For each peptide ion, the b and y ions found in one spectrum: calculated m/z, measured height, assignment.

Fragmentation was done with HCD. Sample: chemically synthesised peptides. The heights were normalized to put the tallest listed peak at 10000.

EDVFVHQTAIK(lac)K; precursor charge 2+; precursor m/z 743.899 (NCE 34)
1340.68|607 b11
1143.65|2352 y9
1140.57|3130 b10
1027.48|2993 b9
996.58|2406 y8
956.45|1247 b8
897.52|8179 y7
855.40|1943 b7
760.46|2539 y6
727.34|1688 b6
632.40|2612 y5
621.86|1440 y10^2
590.28|528 b5
572.33|1450 y9^2
531.35|1100 y4
498.80|593 y8^2
491.21|2539 b4
460.31|1168 y3
449.26|3660 y7^2
347.23|10000 y2
344.15|7573 b3
245.08|7144 b2
147.11|4868 y1

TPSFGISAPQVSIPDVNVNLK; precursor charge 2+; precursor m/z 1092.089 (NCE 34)
1580.86|420 y15
1493.83|382 y14
1422.80|2141 y13
1197.68|501 y11
1098.62|1423 y10
1011.58|774 y9
898.50|10000 y8
761.38|803 b8
690.35|638 b7
686.42|2190 y6
603.31|732 b6
587.35|1769 y5
490.23|928 b5
473.31|751 y4
433.21|457 b4
374.24|2642 y3
286.14|1251 b3
260.20|777 y2
199.11|2003 b2
147.11|808 y1

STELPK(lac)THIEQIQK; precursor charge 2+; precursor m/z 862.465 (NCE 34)
1449.76|666 b12
1406.80|683 y11
1336.67|1050 b11
1293.72|10000 y10
1196.66|1154 y9
996.55|3394 y8
966.49|563 b8
895.50|1871 y7
758.44|1016 y6
703.90|1060 y11^2
647.36|6313 y10^2
645.36|1538 y5
516.31|958 y4
431.21|594 b4
388.26|577 y3
318.13|5874 b3
275.17|1504 y2
189.09|2351 b2
147.11|1600 y1

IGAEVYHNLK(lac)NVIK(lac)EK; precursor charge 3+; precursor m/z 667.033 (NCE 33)
1529.83|1077 y11
1410.74|2120 b12
1366.77|2588 y10
1229.71|5229 y9
1115.67|1940 y8
1002.58|2686 y7
997.51|1775 b9
943.50|10000 y15^2
914.99|3384 y14^2
884.43|2380 b8
879.48|1282 y13^2
814.95|1305 y12^2
802.47|5103 y6
770.38|468 b7
765.42|2512 y11^2
688.42|1685 y5
683.89|3743 y10^2
656.34|679 b11^2
589.36|5928 y4
501.80|343 y7^2
476.27|8770 y3
470.26|341 b5
371.19|844 b4
276.16|2651 y2
242.15|2050 b3
171.11|7168 b2
147.11|2291 y1

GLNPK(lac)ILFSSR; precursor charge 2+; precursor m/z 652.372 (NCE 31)
1133.63|1047 y9
1019.59|8877 y8
922.54|1670 y7
722.42|3997 y6
695.41|316 b6
609.34|5693 y5
582.32|43 b5
565.32|3499 b10^2
510.30|10000 y8^2
496.25|3311 y4
461.77|599 y7^2
382.21|125 b4
349.18|3049 y3
285.16|3127 b3
262.15|4641 y2
175.12|6758 y1
171.11|5762 b2

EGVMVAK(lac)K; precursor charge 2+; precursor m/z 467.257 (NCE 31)
804.46|692 y7
787.40|14 b7
747.44|550 y6
648.37|6260 y5
587.29|92 b6
517.33|7944 y4
418.27|10000 y3
417.18|291 b4
394.20|27 b7^2
347.23|2954 y2
324.69|767 y5^2
286.14|1846 b3
187.07|3562 b2
147.11|2131 y1

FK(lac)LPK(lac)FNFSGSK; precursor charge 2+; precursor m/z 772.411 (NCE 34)
1196.63|3289 y10
1083.55|10000 y9
986.49|944 y8
786.38|2185 y7
639.31|1147 y6
598.82|616 y10^2
542.28|2600 y9^2
525.27|521 y5
461.28|1622 b3
378.20|794 y4
348.19|9077 b2
291.17|496 y3
234.14|262 y2
147.11|443 y1

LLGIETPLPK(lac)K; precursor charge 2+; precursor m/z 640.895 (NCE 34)
1167.70|484 y10
1054.61|4648 y9
997.59|412 y8
884.51|2529 y7
755.47|1953 y6
724.42|104 b7
654.42|3816 y5
627.37|115 b6
557.37|466 y4
526.32|120 b5
444.28|10000 y3
397.28|113 b4
347.23|696 y2
327.71|126 y5^2
284.20|3223 b3
227.18|2493 b2
147.11|1005 y1

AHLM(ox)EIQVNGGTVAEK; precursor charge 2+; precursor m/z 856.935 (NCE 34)
1109.54|10000 b10
874.46|1752 y9
775.39|1930 y8
711.35|1981 b6
661.35|1908 y7
469.22|1102 b4
446.26|1061 y4
347.19|2423 y3
322.19|4504 b3
276.16|3953 y2
209.10|8560 b2
147.11|5137 y1